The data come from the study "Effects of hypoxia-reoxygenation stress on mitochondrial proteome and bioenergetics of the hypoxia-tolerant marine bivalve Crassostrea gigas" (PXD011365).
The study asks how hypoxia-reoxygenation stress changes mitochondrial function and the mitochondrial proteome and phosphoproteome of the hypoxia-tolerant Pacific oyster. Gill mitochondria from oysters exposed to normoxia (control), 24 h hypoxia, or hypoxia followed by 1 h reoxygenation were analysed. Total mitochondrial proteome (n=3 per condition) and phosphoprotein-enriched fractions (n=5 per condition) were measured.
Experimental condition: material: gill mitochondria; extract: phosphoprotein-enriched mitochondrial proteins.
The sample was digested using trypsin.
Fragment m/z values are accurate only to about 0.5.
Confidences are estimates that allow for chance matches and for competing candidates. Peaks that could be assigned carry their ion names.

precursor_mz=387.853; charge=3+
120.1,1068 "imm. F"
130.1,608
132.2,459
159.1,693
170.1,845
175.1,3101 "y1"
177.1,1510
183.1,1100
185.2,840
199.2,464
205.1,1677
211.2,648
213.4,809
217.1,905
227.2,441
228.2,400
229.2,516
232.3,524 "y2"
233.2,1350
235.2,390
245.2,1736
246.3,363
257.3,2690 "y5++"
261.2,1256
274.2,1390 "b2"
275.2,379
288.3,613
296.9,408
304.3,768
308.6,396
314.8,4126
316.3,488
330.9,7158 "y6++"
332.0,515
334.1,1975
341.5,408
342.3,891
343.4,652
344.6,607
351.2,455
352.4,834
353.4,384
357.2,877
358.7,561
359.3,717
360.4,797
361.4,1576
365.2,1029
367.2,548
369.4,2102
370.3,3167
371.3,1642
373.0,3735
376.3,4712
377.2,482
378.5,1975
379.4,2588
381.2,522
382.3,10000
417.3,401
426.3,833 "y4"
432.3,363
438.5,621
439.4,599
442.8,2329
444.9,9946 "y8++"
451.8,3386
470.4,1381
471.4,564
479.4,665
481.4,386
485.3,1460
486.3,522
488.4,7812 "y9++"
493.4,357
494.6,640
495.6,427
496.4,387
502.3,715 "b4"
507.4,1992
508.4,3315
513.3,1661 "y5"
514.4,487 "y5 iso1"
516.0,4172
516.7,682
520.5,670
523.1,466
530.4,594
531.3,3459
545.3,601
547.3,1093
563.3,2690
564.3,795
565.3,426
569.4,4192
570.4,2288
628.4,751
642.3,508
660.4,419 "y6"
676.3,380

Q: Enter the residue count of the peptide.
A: The peptide has 10 residues.

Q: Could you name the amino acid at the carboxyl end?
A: R = arginine.

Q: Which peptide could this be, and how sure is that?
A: WSIDFSGHGR, very high

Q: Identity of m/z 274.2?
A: The ion b2 gives the peak at m/z 274.2; it corresponds to the first 2 residues (WS), charge 1+.

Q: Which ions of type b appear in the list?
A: b2 and b4.